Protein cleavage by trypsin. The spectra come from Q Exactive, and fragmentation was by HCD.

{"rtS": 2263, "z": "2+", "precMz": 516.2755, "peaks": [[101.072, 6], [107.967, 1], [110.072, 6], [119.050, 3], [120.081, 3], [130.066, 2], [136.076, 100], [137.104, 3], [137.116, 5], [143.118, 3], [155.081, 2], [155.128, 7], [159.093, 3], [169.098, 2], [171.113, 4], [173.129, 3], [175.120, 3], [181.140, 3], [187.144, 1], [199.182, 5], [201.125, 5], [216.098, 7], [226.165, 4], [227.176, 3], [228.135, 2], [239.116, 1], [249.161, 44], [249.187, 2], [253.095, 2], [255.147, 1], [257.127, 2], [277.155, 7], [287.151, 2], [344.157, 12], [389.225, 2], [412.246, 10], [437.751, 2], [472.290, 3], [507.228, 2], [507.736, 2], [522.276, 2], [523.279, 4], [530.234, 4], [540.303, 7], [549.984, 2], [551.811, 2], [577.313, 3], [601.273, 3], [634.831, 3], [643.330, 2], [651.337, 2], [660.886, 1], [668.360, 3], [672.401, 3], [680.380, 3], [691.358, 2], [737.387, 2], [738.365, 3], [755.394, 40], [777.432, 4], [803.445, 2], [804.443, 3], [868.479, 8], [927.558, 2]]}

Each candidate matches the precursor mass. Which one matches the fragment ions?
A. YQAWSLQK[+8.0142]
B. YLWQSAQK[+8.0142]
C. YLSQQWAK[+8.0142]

Answer: C

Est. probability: 0.99
Peak identities: Y immonium = 136.076; a2 = 249.161; y6 = 755.394; int(SQQ) = 344.157; y3 = 412.246; y7 = 868.479; y1 = 155.128; y4 = 540.303; b2 = 277.155; int(SQ) = 216.098; Q immonium = 101.072; int(LS) = 201.125; y1-H2O = 137.116; y2 = 226.165; int(SQQW) = 530.234; y4-NH3 = 523.279; W immonium = 159.093; y5 = 668.360; int(LS-CO) = 173.129; y6-NH3 = 738.365; int(QQ) = 257.127; y5-NH3 = 651.337; y6-H2O = 737.387